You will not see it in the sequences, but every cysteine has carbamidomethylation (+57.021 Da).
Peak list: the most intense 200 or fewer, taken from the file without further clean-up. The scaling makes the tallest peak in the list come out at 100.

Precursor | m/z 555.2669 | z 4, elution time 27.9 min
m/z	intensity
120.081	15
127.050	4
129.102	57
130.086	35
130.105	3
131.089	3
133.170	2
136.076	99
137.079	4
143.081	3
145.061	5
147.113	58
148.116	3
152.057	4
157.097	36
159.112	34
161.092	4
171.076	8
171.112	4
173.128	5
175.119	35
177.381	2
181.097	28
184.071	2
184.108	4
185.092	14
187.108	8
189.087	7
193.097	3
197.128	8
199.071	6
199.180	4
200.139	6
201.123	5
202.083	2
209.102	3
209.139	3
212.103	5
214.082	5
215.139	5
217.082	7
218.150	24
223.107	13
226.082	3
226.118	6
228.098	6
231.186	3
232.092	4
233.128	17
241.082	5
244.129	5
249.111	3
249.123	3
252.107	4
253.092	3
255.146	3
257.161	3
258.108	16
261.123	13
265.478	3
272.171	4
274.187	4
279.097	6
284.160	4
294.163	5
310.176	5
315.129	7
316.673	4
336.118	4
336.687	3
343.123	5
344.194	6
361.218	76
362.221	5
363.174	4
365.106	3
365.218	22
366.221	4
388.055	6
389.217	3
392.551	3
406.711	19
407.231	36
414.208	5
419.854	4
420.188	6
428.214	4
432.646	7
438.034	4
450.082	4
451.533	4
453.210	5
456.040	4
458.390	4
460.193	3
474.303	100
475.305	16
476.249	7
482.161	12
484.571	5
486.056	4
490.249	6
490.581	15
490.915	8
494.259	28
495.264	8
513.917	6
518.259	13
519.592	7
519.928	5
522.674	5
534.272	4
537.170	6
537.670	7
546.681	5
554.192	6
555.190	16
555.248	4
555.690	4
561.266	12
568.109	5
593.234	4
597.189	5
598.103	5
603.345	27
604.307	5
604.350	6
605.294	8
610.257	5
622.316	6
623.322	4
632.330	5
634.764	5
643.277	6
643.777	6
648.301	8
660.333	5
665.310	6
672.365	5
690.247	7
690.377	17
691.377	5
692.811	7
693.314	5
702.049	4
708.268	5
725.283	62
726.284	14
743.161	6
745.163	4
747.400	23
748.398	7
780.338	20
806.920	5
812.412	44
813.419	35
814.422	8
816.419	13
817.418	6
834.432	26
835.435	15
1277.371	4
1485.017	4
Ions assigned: 175.119 y1 +R | 274.187 y2 +V | 361.218 y3 +S | 474.303 y4 +I | 603.345 y5 +E | 690.377 y6 +S | 747.400 y7 +G | 834.432 y8 +S | 244.129 b2 +KD | 610.257 b5 +HND | 725.283 b6 +D | 643.277 b11++ | 692.811 b12++ +V | 257.161 y2-NH3 | 344.194 y3-NH3 | 672.365 y6-H2O | 336.687 y6-H2O++ | 816.419 y8-H2O | 226.118 b2-H2O | 363.174 b3-H2O | 593.234 b5-NH3 | 634.764 b11-NH3++ | 214.082 internal-SGS-H2O | 232.092 internal-SGS | 336.118 internal-DGY | 482.161 internal-DHND | 561.266 internal-PKDGY | 660.333 internal-PKDGYV | 136.076 immonium Y | 137.079 immonium Y isotope | 362.221 y3 isotope | 475.305 y4 isotope | 604.350 y5 isotope | 643.777 b11++ isotope | 691.377 y6 isotope | 693.314 b12++ isotope | 726.284 b6 isotope | 748.398 y7 isotope | 817.418 y8-H2O isotope | 835.435 y8 isotope
Peptide candidates:
- KDHNDDPKDGYVSGSEISVR: 99%
Formula: C92H144N28O36
Theoretical neutral mass: 2217.0298 Da
Error: +3.9 ppm
Matched intensity: 38%
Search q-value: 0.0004
Neutral mass: 2217.038 Da
Stretches of unproven order: K1-D2, H3-D5, P7-Y11

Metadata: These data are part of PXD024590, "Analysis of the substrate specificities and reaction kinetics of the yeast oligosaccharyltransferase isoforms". The origin of the sample is Saccharomyces cerevisiae. Recorded for this sample: strain: BY4742 derivative; material: purified oligosaccharyltransferase complex; genotype: OST3 complex only (ost6 deletion, OST3 overexpression, OST4-1D4 tag); extract: tryptic peptides, EndoH deglycosylated. Digestion was done with trypsin. How were the spectra acquired? On Q Exactive, using HCD.